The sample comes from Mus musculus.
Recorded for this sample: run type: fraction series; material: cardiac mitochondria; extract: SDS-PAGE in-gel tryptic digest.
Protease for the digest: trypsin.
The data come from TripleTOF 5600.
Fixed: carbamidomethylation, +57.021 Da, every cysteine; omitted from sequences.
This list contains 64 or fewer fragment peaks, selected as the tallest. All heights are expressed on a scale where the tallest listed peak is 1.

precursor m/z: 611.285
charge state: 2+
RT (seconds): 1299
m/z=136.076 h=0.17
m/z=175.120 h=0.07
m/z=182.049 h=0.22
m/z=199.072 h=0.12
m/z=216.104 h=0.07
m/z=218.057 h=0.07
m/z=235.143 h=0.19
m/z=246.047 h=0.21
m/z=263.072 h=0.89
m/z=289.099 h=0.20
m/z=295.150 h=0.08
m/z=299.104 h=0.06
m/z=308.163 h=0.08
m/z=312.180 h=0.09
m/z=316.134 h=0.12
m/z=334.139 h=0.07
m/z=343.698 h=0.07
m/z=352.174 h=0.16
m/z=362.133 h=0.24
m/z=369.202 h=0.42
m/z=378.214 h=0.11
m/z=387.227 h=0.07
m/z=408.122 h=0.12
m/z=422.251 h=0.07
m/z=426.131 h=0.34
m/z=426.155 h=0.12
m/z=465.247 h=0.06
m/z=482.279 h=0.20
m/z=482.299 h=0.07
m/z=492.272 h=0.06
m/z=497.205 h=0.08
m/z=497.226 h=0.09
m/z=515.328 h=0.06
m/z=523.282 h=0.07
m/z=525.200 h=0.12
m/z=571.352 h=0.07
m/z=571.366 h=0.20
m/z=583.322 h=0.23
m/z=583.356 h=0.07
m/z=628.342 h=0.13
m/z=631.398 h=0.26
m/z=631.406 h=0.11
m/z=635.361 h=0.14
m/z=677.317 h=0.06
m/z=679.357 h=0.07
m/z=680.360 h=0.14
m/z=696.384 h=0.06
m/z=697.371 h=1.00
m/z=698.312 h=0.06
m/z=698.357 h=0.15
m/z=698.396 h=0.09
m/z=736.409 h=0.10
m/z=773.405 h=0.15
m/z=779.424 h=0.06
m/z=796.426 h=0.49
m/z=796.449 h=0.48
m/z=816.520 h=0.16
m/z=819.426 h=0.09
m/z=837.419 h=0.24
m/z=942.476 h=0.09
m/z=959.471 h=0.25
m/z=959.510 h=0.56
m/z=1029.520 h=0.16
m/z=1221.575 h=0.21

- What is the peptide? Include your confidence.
  * DM(+15.99)YVNTIGHR: 0.99

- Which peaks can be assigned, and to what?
  697.371 y6, 263.072 b2, 959.510 y8, 796.449 y7, 369.202 y3, 426.131 b3, 583.322 y5, 1221.575 precursor, 482.279 y4, 136.076 imm(Y), 352.174 y3-NH3, 680.360 y6-NH3, 199.072 b2-CH4SO, 408.122 b3-H2O, 525.200 b4, 312.180 y2, 942.476 y8-NH3, 295.150 y2-NH3, 497.205 a4, 175.120 y1, 679.357 y6-H2O, 779.424 y7-NH3

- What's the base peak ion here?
  The ion observed at m/z 697.371 is y6. It represents the last 6 residues (NTIGHR), charge 1+.

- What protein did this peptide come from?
  Enoyl-CoA delta isomerase 1, mitochondrial (Eci1, P42125), residues 178 to 187.

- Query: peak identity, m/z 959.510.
  The peak at m/z 959.510 comes from y8, that is, the last 8 residues (YVNTIGHR), charge 1+.

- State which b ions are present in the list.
  b2, b3 and b4.